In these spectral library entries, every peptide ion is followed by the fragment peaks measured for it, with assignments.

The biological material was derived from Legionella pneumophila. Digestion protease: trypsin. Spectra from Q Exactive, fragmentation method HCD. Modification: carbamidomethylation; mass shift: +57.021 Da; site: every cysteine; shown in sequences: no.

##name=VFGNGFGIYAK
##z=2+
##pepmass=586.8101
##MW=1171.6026
* 110.072(0.17)
* 120.081(1.00) "imm. F"
* 129.102(0.17) "y1-18"
* 130.086(0.07) "y1-17"
* 136.076(0.16) "imm. Y"
* 143.118(0.13) "int(GI-28)"
* 147.113(0.15) "y1"
* 169.086(0.04)
* 171.113(0.11) "int(GI)"
* 173.129(0.11)
* 175.119(0.07)
* 177.102(0.05) "int(FG-28)"
* 182.081(0.08)
* 185.129(0.04)
* 187.108(0.06)
* 199.181(0.07)
* 201.124(0.07) "y2-17"
* 205.097(0.07) "int(FG)"
* 212.476(0.09)
* 212.482(0.11)
* 215.103(0.07)
* 215.139(0.04)
* 218.150(0.09) "y2"
* 219.149(0.84) "a2"
* 247.144(0.22) "b2"
* 260.140(0.09)
* 285.134(0.04)
* 286.176(0.10)
* 288.134(0.10)
* 302.363(0.16)
* 304.165(0.06) "b3"
* 330.130(0.08)
* 342.112(0.04)
* 357.249(0.04)
* 373.172(0.04)
* 381.213(0.24) "y3"
* 401.167(0.10)
* 416.156(0.05)
* 417.177(0.06)
* 458.308(0.04)
* 494.297(0.04) "y4"
* 501.246(0.04)
* 529.241(0.04)
* 545.304(0.13)
* 551.319(0.16) "y5"
* 557.377(0.04)
* 583.418(0.07)
* 658.389(0.04)
* 658.425(0.16)
* 664.309(0.04)
* 698.388(0.06) "y6"
* 755.409(0.15) "y7"
* 757.458(0.06)
* 771.509(0.08)
* 803.503(0.06)
* 842.547(0.06)
* 869.452(0.08) "y8"
* 886.500(0.13)
* 909.447(0.10) "y9-17"
* 926.474(0.60) "y9"
* 946.556(0.05)
* 957.574(0.16)
* 1073.542(0.15) "y10"
* 1086.616(0.13)
END
Probability: 99%